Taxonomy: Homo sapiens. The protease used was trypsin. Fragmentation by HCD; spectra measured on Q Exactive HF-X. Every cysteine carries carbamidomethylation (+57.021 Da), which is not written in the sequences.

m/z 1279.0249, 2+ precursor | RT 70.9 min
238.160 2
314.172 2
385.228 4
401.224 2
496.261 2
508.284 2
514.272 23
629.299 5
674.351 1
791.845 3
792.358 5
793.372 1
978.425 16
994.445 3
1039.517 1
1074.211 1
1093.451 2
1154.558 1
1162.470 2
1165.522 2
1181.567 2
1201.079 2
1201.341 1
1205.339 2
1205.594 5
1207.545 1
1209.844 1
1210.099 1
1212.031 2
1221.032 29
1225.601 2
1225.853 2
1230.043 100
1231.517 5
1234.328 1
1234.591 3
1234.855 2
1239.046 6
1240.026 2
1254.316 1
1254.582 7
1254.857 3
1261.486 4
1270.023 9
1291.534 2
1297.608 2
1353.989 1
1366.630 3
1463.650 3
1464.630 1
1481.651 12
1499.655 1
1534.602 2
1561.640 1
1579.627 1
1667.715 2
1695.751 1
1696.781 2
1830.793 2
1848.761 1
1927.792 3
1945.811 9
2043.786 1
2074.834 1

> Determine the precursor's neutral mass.
Computed: 2556.035 Da. Method: (m/z − 1.00728) × 2.

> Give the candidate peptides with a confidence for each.
  ENVEYIER[Label:13C(6)]EES[Phospho]DGEYDEFGR[Label:13C(6)]	very strong

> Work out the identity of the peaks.
238.160 [y2], 385.228 [y3], 496.261 [y4-H2O], 514.272 [y4], 629.299 [y5], 791.845 [y13-H3PO4^2+], 792.358 [y6], 978.425 [y8], 994.445 [y16-H3PO4^2+], 1039.517 [b8], 1093.451 [y9], 1162.470 [y10-H3PO4], 1165.522 [y19-H3PO4^2+], 1230.043 [parent-H3PO4^2+], 1270.023 [parent-H2O^2+], 1297.608 [b10], 1366.630 [b11-H3PO4], 1481.651 [b12-H3PO4], 1579.627 [b12], 1667.715 [b14-H3PO4], 1830.793 [b15-H3PO4], 1945.811 [b16-H3PO4], 2043.786 [b16], 2074.834 [b17-H3PO4]

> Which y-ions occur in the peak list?
y2, y3, y4, y5, y6, y8 and y9.

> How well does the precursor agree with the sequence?
We calculate m/z 1279.0257, so the error is -0.6 ppm.